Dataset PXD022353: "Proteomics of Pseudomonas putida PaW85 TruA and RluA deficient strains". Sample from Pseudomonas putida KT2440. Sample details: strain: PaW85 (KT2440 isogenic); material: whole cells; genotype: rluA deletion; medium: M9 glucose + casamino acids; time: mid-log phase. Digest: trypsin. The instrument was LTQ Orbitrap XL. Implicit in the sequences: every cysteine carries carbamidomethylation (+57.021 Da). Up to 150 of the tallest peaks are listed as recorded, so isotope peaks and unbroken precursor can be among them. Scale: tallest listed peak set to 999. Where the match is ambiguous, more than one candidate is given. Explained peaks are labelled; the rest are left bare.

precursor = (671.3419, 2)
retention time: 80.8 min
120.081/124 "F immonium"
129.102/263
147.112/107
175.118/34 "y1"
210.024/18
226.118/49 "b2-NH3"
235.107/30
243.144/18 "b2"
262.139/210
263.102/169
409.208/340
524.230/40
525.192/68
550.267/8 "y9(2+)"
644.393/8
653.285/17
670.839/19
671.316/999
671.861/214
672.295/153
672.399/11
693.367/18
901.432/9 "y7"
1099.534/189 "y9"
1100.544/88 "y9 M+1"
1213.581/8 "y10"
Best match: KNPTSVTFYER, strong, 90%
PTMs: none; Calculated monoisotopic mass: 1340.6725 Da; Error: -2.4 ppm; Backbone bonds with an ion: 4 of 10; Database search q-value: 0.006; Source protein: Glutamate--tRNA ligase (gltX, Q88LF6); Observed mass: 1340.669 Da; Order not shown by the fragments: P3-T4, S5-E10